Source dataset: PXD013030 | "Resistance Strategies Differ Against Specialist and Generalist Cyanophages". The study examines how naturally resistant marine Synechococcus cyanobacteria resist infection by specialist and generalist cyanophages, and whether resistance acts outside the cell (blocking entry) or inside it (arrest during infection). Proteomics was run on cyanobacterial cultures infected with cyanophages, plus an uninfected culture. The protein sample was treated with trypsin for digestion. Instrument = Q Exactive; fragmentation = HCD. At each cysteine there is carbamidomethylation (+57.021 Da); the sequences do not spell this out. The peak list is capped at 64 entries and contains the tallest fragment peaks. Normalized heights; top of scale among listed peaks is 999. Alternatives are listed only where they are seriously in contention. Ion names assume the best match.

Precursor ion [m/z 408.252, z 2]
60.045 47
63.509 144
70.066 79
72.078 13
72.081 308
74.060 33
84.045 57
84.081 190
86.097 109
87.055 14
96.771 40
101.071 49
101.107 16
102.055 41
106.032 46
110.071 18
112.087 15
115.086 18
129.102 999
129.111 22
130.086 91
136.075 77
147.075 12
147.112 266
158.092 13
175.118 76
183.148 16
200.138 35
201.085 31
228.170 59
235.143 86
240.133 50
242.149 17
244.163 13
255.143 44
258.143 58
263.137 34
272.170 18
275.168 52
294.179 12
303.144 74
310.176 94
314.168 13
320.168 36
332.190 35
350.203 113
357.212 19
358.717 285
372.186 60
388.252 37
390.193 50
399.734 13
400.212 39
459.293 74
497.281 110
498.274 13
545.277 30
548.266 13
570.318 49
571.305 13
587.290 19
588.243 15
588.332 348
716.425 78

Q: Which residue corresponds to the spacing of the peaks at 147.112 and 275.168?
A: Delta = 128.056; match: glutamine (Q) (residue mass 128.059).

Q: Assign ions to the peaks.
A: {"147.112": "y1", "275.168": "y2", "388.252": "y3", "459.293": "y4", "588.332": "y5", "716.425": "y6", "358.717": "y6²⁺", "228.170": "b2", "357.212": "b3", "129.102": "y1-H2O", "130.086": "y1-NH3", "258.143": "y2-NH3", "570.318": "y5-H2O", "571.305": "y5-NH3", "350.203": "y6-NH3²⁺", "399.734": "precursor-NH3²⁺", "314.168": "int. EAL", "72.081": "V immonium", "84.045": "E-H2O immonium", "84.081": "K-NH3 immonium", "86.097": "L/I immonium", "101.071": "Q immonium", "101.107": "K immonium", "102.055": "E immonium"}

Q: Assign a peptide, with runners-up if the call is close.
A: VKEALQK (confidence 99%)

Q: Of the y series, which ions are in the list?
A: y1, y2, y3, y4, y5 and y6.

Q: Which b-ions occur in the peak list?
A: b2 and b3.

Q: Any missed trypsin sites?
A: 1, C-terminal to K2.